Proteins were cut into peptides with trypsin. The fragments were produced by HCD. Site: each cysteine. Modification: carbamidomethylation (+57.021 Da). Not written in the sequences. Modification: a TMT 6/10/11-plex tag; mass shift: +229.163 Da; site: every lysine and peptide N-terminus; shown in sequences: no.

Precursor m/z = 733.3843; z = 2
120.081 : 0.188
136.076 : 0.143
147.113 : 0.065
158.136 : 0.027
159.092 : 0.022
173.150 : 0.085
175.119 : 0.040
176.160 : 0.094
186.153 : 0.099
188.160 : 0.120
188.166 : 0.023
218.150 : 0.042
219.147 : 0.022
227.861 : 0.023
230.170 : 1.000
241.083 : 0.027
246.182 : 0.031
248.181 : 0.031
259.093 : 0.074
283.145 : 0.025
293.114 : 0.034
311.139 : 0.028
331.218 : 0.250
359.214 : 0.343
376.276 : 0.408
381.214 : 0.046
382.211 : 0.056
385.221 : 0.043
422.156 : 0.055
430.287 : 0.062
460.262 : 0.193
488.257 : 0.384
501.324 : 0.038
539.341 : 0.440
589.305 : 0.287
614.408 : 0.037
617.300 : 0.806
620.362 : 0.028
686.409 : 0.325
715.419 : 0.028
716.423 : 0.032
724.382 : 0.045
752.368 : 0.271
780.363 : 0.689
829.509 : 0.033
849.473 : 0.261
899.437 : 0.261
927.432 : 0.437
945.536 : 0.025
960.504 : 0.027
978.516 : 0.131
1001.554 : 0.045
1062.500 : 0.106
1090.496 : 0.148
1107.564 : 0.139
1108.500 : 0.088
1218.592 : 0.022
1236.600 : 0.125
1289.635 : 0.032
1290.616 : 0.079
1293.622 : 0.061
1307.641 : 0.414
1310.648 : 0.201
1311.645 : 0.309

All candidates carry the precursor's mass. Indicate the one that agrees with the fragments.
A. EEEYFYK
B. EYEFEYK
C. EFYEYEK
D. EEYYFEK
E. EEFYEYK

Answer: A

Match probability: 0.99
Ions assigned: 120.081: imm. F, 136.076: imm. Y, 230.170: whole tag, 241.083: int. EE-H2O, 259.093: int. EE, 283.145: int. YF-CO, 293.114: int. EY, 311.139: int. YF, 331.218: a(1), 359.214: b(1), 376.276: y(1), 422.156: int. EEY, 460.262: a(2), 488.257: b(2), 539.341: y(2), 589.305: a(3), 617.300: b(3), 686.409: y(3), 724.382: prec-H2O^2, 752.368: a(4), 780.363: b(4), 849.473: y(4), 899.437: a(5), 927.432: b(5), 960.504: y(5)-H2O, 978.516: y(5), 1062.500: a(6), 1090.496: b(6), 1107.564: y(6)